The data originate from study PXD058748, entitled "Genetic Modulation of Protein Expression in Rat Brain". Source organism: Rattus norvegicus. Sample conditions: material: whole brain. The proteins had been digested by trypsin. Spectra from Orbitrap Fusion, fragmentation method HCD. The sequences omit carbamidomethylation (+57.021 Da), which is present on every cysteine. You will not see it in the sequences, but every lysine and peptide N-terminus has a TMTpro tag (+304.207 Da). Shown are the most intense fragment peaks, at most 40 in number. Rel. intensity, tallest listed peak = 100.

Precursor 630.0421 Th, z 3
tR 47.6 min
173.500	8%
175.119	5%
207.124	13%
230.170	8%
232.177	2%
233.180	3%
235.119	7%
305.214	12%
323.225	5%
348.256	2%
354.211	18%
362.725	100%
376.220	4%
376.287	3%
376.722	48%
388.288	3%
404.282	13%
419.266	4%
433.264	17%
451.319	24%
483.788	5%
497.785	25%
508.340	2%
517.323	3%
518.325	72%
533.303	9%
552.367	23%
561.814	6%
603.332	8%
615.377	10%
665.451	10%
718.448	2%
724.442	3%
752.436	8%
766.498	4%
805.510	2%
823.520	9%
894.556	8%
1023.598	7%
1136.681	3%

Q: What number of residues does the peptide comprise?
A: 12 residues.

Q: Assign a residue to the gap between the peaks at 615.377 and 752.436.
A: The spacing of 137.059 matches histidine (H), whose residue mass is 137.059.

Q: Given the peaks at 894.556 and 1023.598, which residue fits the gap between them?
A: The interval measures 129.042 and matches glutamate (E), residue mass 129.043.

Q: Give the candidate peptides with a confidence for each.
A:
* VNPHLEAGTLTK, 0.99

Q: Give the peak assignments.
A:
- 518.325: b2
- 376.722: b4++
- 497.785: b6++
- 451.319: y1
- 552.367: y2
- 433.264: b5++
- 404.282: b1
- 207.124: internal PH-CO
- 305.214: cleaved tag
- 665.451: y3
- 615.377: b3
- 823.520: y5
- 533.303: b7++
- 894.556: y6
- 603.332: b9-H2O++
- 752.436: b4
- 1023.598: y7
- 235.119: internal PH
- 561.814: b8++
- 766.498: y4
- 1136.681: y8
- 376.287: a1
- 724.442: a4
- 805.510: y5-H2O

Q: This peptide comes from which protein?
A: Neuralized-like protein 4 (Neurl4, D4A198), residues 1404 to 1415.

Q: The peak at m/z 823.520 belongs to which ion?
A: m/z 823.520 is due to y5, that is, the last 5 residues (GTLTK), charge 1+.

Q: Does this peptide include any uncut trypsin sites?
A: No, none.

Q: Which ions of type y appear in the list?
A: y1, y2, y3, y4, y5, y6, y7 and y8.